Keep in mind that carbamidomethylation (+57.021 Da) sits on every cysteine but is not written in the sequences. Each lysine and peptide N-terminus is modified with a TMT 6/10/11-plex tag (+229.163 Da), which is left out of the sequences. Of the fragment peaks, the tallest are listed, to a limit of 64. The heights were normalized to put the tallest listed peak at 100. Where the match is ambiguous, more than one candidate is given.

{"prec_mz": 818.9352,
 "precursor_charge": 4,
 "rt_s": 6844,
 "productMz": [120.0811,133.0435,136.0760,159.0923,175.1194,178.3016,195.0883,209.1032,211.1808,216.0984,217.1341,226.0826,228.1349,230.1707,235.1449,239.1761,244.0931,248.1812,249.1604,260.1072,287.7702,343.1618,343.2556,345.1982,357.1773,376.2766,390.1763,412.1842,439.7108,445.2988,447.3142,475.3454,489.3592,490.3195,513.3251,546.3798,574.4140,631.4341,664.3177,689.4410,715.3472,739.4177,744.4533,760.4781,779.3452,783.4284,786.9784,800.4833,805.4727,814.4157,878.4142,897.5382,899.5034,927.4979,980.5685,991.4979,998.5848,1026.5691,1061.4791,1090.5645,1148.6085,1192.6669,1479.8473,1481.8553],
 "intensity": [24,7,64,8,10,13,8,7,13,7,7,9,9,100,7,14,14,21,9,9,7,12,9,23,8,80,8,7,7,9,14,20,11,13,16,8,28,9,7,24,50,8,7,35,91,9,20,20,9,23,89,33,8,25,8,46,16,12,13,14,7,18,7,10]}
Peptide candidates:
1. M(ox)ETGDVIVYINEVCVLGHTHADVVK (near certain, 99%)
PTMs: oxidation on M1; Molecular formula: C138[13C]8H236N34[15N]2O44S2; Theoretical neutral mass: 3271.6987 Da; Intensity explained: 69%; Backbone bonds with an ion: 13 of 24; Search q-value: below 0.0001
Assignments: 376.2766 y1 | 475.3454 y2 | 574.4140 y3 | 689.4410 y4 | 760.4781 y5 | 897.5382 y6 | 998.5848 y7 | 1192.6669 y9 | 664.3177 b4 | 779.3452 b5 | 878.4142 b6 | 991.4979 b7 | 1090.5645 b8 | 980.5685 y7-H2O | 715.3472 b5-CH4SO | 814.4157 b6-CH4SO | 927.4979 b7-CH4SO | 1026.5691 b8-CH4SO | 195.0883 GH internal | 209.1032 HA internal | 216.0984 NE-CO internal | 226.0826 NE-H2O internal | 228.1349 IN internal | 244.0931 NE internal | 260.1072 VC internal | 343.1618 NEV internal | 357.1773 INE internal | 133.0435 imm C(cam) | 136.0760 imm Y | 230.1707 cleaved tag

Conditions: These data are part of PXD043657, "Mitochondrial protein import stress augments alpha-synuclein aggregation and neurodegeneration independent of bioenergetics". This sample is of Mus musculus origin. Enzymatic digestion was performed using trypsin. For these measurements the instrument was Orbitrap Fusion Lumos.